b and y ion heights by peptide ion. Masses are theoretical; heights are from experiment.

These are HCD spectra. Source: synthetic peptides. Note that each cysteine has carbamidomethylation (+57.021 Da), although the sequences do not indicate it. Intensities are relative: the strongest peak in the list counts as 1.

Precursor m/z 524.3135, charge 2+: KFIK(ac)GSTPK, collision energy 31
-----
919.52;1.00 y8
772.46;0.85 y7
244.17;0.74 y2
659.37;0.58 y6
804.46;0.39 b7
489.27;0.36 y5
147.11;0.15 y1
276.17;0.15 b2
345.21;0.09 y3
389.25;0.09 b3
559.36;0.09 b4
460.27;0.07 y8++
616.38;0.04 b5
901.51;0.04 b8
386.73;0.02 y7++
432.25;0.02 y4
703.41;0.02 b6
-----

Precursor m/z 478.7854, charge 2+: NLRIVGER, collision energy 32
-----
175.12;1.00 y1
782.45;0.61 b7
573.34;0.44 y5
460.25;0.27 y4
361.18;0.25 y3
384.24;0.18 b3
596.39;0.18 b5
228.13;0.14 b2
653.41;0.11 b6
497.32;0.08 b4
365.22;0.07 y6++
304.16;0.06 y2
421.76;0.06 y7++
-----

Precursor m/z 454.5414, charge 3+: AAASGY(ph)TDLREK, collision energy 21
-----
610.27;1.00 y10++
574.75;0.38 y9++
143.08;0.16 b2
645.79;0.16 y11++
531.24;0.12 y8++
214.12;0.03 b3
273.17;0.02 y4++
761.42;0.01 y6
-----

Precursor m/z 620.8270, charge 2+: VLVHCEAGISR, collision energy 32
-----
465.22;1.00 y8++
792.37;0.69 y7
929.43;0.49 y8
514.75;0.41 y9++
213.16;0.33 b2
1028.49;0.20 y9
571.29;0.17 y10++
632.34;0.17 y6
503.29;0.11 y5
449.29;0.08 b4
175.12;0.05 y1
432.26;0.05 y4
262.15;0.03 y2
312.23;0.03 b3
609.32;0.02 b5
738.36;0.02 b6
866.42;0.02 b8
809.40;0.01 b7
979.50;0.01 b9
1141.58;0.01 y10
-----

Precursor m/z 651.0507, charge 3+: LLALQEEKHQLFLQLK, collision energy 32
-----
862.99;1.00 y14++
227.18;0.59 b2
827.47;0.38 y13++
298.21;0.35 b3
770.93;0.23 y12++
1026.61;0.18 y8
260.20;0.15 y2
706.90;0.15 y11++
919.53;0.15 y15++
648.41;0.14 y5
147.11;0.13 y1
388.26;0.11 y3
501.34;0.11 y4
761.49;0.10 y6
889.55;0.08 y7
513.81;0.05 y8++
577.86;0.03 y9++
846.48;0.03 b14++
-----

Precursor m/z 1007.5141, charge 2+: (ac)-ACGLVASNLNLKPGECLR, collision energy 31
-----
731.35;1.00 y6
331.11;0.65 b3
444.19;0.61 b4
543.26;0.34 b5
1471.77;0.23 y13
859.45;0.20 y7
614.30;0.16 b6
1400.73;0.16 y12
1086.57;0.15 y9
928.46;0.12 b9
736.39;0.10 y13++
972.53;0.09 y8
1313.70;0.09 y11
1570.84;0.09 y14
448.23;0.07 y3
785.92;0.07 y14++
1155.58;0.07 b11
1199.66;0.07 y10
700.87;0.06 y12++
950.99;0.06 y17++
175.12;0.05 y1
274.09;0.05 b2
634.30;0.04 y5
870.97;0.04 y16++
288.20;0.02 y2
657.35;0.02 y11++
842.46;0.02 y15++
600.33;0.01 y10++
1740.94;0.01 y16
-----

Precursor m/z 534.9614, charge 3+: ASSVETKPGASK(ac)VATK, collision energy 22
-----
629.85;1.00 y12++
722.90;0.82 y14++
679.39;0.36 y13++
565.33;0.26 y11++
159.08;0.17 b2
766.42;0.09 y15++
345.18;0.05 b4
900.51;0.05 y9
450.76;0.04 y9++
514.81;0.04 y10++
246.11;0.02 b3
474.22;0.02 b5
675.40;0.02 y6
-----

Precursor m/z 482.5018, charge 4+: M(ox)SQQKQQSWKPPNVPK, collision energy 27
-----
651.38;1.00 y6
593.99;0.60 y15+++
526.80;0.57 y9++
244.17;0.54 y2
326.19;0.49 y6++
479.61;0.28 y12+++
590.83;0.27 y10++
522.29;0.22 y13+++
390.24;0.20 y7++
564.98;0.20 y14+++
483.28;0.19 y8++
554.33;0.19 y5
235.07;0.17 b2
147.11;0.11 y1
491.19;0.11 b4
363.13;0.09 b3
438.21;0.09 b7++
374.18;0.07 b6++
654.86;0.07 y11++
718.90;0.07 y12++
779.48;0.07 y7
792.88;0.07 b13++
619.29;0.06 b5
343.23;0.05 y3
436.91;0.04 y11+++
528.92;0.04 b13+++
747.35;0.04 b6
782.93;0.04 y13++
310.15;0.02 b5++
351.53;0.02 y9+++
394.22;0.02 y10+++
457.28;0.02 y4
481.72;0.02 b8++
842.42;0.02 b14++
322.52;0.01 y8+++
561.95;0.01 b14+++
962.44;0.01 b8
965.56;0.01 y8
-----

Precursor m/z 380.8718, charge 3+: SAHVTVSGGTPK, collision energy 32
-----
244.17;1.00 y2
296.14;0.54 b3
546.29;0.44 y6
459.26;0.38 y5
496.25;0.36 b5
395.20;0.26 b4
147.11;0.13 y1
402.23;0.07 y4
273.65;0.05 y6++
345.21;0.05 y3
159.08;0.03 b2
248.63;0.03 b5++
595.32;0.03 b6
645.36;0.01 y7
-----